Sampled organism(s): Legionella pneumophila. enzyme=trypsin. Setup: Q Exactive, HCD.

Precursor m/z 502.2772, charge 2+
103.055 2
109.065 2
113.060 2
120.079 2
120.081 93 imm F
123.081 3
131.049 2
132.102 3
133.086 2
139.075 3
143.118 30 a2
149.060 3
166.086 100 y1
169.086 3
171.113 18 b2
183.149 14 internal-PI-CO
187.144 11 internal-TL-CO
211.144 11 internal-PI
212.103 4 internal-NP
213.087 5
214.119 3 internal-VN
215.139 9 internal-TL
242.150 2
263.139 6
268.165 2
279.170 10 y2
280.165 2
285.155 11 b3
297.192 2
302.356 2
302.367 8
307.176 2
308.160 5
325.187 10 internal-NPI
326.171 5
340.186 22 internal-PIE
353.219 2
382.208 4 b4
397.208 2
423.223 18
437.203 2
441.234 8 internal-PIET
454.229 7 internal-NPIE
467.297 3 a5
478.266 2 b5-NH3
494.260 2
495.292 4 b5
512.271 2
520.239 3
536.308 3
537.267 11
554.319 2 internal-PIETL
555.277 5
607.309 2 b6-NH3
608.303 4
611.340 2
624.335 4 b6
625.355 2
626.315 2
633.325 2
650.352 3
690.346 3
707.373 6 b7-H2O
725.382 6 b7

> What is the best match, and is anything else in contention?
* AVNPIETLF [near certain]

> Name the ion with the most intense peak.
The ion y1 gives the peak at m/z 166.086; it corresponds to the last residue (F), charge 1+.

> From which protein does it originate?
Signal recognition particle protein (ffh, A0AAP3HFS4), residues 211 to 219.

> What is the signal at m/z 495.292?
The peak at m/z 495.292 is the ion b5, which here means the first 5 residues (AVNPI), charge 1+.

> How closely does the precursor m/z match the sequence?
Calculation gives m/z 502.2766, hence an error of +1.2 ppm.